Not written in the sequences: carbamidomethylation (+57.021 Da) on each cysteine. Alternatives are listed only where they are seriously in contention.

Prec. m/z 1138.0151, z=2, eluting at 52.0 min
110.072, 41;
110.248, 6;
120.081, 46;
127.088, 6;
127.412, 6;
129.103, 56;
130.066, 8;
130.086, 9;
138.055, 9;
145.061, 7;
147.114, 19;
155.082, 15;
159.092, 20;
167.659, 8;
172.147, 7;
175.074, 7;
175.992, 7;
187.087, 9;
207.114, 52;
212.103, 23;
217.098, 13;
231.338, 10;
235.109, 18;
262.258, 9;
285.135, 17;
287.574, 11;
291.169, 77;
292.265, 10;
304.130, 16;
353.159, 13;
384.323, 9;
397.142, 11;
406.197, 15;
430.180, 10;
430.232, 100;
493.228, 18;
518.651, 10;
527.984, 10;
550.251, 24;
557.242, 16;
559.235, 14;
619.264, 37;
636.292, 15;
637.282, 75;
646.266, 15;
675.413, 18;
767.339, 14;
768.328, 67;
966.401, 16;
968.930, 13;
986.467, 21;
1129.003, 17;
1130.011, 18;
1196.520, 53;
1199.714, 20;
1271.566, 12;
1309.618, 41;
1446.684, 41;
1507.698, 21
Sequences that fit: {"SFSSSWFHLNTNVMSGSN(deam)GSK": "very strong"}
Elemental formula: C98H143N27O34S
Calculated mass: 2274.0011 Da
From protein: ADP-ribose pyrophosphatase, mitochondrial (NUDT9, Q9BW91)
Residues: 38-58
Protein's organism: Homo sapiens
Precursor neutral mass: 2274.016 Da
Order not fixed by the main ion series: S1-F2, S3-F7, N10-V13, G19-S20
Assigned peaks:
110.072, 41 imm H;
110.248, 6 unassigned;
120.081, 46 imm F;
127.088, 6 unassigned;
127.412, 6 unassigned;
129.103, 56 y(1)-H2O+;
130.066, 8 unassigned;
130.086, 9 y(1)-NH3+;
138.055, 9 unassigned;
145.061, 7 int SG;
147.114, 19 y(1)+;
155.082, 15 unassigned;
159.092, 20 imm W;
167.659, 8 unassigned;
172.147, 7 unassigned;
175.074, 7 int SS;
175.992, 7 unassigned;
187.087, 9 unassigned;
207.114, 52 a(2)+;
212.103, 23 unassigned;
217.098, 13 b(2)-H2O+;
231.338, 10 unassigned;
235.109, 18 b(2)+;
262.258, 9 unassigned;
285.135, 17 int FH;
287.574, 11 unassigned;
291.169, 77 y(3)+;
292.265, 10 unassigned;
304.130, 16 b(3)-H2O+;
353.159, 13 unassigned;
384.323, 9 unassigned;
397.142, 11 unassigned;
406.197, 15 y(4)+;
430.180, 10 unassigned;
430.232, 100 unassigned;
493.228, 18 y(5)+;
518.651, 10 unassigned;
527.984, 10 unassigned;
550.251, 24 y(6)+;
557.242, 16 unassigned;
559.235, 14 unassigned;
619.264, 37 y(7)-H2O+;
636.292, 15 unassigned;
637.282, 75 y(7)+;
646.266, 15 unassigned;
675.413, 18 unassigned;
767.339, 14 unassigned;
768.328, 67 y(8)+;
966.401, 16 b(8)+;
968.930, 13 y(18)-NH3++;
986.467, 21 unassigned;
1129.003, 17 prec-H2O++;
1130.011, 18 unassigned;
1196.520, 53 y(12)+;
1199.714, 20 unassigned;
1271.566, 12 unassigned;
1309.618, 41 y(13)+;
1446.684, 41 y(14)+;
1507.698, 21 b(13)+

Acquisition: Species: Homo sapiens. The spectra were recorded with HCD fragmentation.